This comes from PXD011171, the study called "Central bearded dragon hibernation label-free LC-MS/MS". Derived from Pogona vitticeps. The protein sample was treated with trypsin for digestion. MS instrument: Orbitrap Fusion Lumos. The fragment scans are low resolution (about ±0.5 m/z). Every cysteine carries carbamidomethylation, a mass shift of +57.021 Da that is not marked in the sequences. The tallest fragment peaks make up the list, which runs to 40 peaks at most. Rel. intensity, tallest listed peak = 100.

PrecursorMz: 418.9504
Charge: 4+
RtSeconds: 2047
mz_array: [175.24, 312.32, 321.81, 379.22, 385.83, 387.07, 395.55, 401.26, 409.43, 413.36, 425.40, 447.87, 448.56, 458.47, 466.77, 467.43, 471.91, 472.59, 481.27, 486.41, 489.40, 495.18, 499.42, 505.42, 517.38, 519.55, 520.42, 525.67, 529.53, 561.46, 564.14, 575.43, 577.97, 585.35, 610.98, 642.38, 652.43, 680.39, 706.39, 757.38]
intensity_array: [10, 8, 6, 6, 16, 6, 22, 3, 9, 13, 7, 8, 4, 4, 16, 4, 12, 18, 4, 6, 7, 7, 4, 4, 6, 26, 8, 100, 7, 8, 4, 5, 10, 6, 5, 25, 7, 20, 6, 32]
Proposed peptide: VCTRVYHDGCLHR (99%)
Theoretical neutral mass: 1671.7722 Da; Precursor error: +0.2 ppm; Intensity explained: 48%; Bonds covered: 10 of 12; Protein: PHD finger protein 24 isoform X1 (PHF24, A0ABM5FUT0); Protein positions: 191-203; Residues the ladder does not order: C2-R4
Peak assignments: y1 at 175.24, y2 at 312.32, y3 at 425.40, y4 at 585.35, y5 at 642.38, y5²⁺ at 321.81, y6 at 757.38, y6²⁺ at 379.22, y7²⁺ at 447.87, y8²⁺ at 529.53, y12³⁺ at 525.67, b4 at 517.38, b4-H2O at 499.42, a4 at 489.40